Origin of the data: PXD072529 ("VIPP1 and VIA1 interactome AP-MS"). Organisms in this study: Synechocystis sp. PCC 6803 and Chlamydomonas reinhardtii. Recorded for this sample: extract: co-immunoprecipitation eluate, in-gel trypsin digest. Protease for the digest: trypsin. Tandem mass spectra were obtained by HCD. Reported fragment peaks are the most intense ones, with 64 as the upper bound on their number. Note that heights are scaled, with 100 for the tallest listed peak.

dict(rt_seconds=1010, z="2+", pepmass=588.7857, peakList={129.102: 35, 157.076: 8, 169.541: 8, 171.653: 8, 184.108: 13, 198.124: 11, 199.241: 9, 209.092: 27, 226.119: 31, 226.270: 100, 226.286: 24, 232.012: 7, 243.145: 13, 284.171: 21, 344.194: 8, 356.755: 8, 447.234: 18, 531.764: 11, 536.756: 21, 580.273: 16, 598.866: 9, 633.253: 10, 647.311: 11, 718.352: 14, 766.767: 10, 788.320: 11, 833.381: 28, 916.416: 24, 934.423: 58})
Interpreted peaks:
284.171 y2
447.234 y3
647.311 y5
718.352 y6
833.381 y7
934.423 y8
531.764 y9++
243.145 b2
344.194 b3
129.102 y1-H2O
916.416 y8-H2O
226.119 b2-NH3
580.273 parent-NH3++
Match: NKTDAAEYHK [99%]
Modified residues: none
Molecular formula: C50H77N15O18
Mass error: -0.2 ppm
Explained intensity: 50%
Bond coverage: 7 of 9
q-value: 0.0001
Protein: 40S ribosomal protein S6 (CHLRE_09g400650v5, A8J1G8)
Residues: 206-215
Taxon: Chlamydomonas reinhardtii
Precursor neutral mass: 1175.557 Da
Order not fixed by the main ion series: A6-E7, H9-K10